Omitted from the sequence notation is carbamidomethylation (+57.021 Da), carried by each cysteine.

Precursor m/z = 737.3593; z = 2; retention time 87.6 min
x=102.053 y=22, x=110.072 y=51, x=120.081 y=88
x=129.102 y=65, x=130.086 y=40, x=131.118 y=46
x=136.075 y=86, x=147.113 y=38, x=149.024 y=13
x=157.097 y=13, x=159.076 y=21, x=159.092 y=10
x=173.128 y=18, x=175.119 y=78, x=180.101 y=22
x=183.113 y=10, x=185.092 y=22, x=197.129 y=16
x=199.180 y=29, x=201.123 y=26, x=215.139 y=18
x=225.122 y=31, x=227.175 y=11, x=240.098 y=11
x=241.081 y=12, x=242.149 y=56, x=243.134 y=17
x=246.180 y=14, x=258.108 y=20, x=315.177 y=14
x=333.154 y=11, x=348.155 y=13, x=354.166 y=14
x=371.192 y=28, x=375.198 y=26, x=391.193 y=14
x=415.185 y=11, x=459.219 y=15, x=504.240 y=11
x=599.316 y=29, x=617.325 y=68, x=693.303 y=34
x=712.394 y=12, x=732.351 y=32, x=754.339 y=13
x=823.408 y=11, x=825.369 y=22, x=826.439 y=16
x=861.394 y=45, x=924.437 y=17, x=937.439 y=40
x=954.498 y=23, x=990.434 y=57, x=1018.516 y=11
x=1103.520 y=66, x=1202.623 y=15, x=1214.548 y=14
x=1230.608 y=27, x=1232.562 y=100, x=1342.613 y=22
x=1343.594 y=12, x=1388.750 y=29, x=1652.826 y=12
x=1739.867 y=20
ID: IQELEEDLEAER
Certainty: 0.99
Modified residues: none
Elemental formula: C61H100N16O26
Monoisotopic mass: 1472.6995 Da
Precursor error: +3.1 ppm
Matched intensity: 38%
Bond coverage: 9 of 11
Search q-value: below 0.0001
Stretches of unproven order: I1-Q2, A10-E11
Ion assignments:
y1: 175.119
b2-NH3: 225.122
b2: 242.149
b3-NH3: 354.166
b3: 371.192
y3: 375.198
y4: 504.240
y5-H2O: 599.316
y5: 617.325
y6: 732.351
y7: 861.394
y8: 990.434
y9: 1103.520
y10-H2O: 1214.548
y10: 1232.562
y11-H2O: 1342.613
y11-NH3: 1343.594

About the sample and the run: Sample species: Schistosoma mansoni. Recorded for this sample: material: male posterior third (back end); time: adult, 45 days after mouse infection; sex: male. The digestion used trypsin.